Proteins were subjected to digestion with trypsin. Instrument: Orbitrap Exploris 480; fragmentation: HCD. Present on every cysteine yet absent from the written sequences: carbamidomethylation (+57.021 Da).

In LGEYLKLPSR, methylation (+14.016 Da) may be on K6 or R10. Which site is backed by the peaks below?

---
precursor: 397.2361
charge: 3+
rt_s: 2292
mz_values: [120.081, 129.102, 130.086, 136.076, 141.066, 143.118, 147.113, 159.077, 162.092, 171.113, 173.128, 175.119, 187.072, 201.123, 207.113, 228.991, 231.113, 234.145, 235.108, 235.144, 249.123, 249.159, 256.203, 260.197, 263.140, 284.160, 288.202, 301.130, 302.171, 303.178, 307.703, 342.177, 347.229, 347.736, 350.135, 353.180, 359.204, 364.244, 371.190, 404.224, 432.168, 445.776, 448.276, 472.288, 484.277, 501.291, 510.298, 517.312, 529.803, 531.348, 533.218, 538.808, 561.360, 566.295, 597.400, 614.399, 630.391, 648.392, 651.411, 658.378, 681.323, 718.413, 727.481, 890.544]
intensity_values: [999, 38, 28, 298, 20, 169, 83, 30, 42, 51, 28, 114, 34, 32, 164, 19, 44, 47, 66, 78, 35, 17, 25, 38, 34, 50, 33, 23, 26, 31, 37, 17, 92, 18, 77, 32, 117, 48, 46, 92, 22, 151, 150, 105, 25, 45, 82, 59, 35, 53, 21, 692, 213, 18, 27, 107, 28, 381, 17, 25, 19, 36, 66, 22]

The modification must be on K6, not on R10, to fit y1 at 175.119, y3 at 359.204 and y4 at 472.288. Result: site K6, LGEYLK[Methyl]LPSR.

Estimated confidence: good, 90%
Ions assigned: 175.119: y1, 359.204: y3, 472.288: y4, 614.399: y5, 307.703: y5(2+), 727.481: y6, 364.244: y6(2+), 890.544: y7, 445.776: y7(2+), 510.298: y8(2+), 538.808: y9(2+), 171.113: b2, 718.413: b6, 342.177: y3-NH3, 501.291: y8-H2O(2+), 529.803: y9-H2O(2+), 143.118: a2, 350.135: internal-GEY, 136.076: Y immonium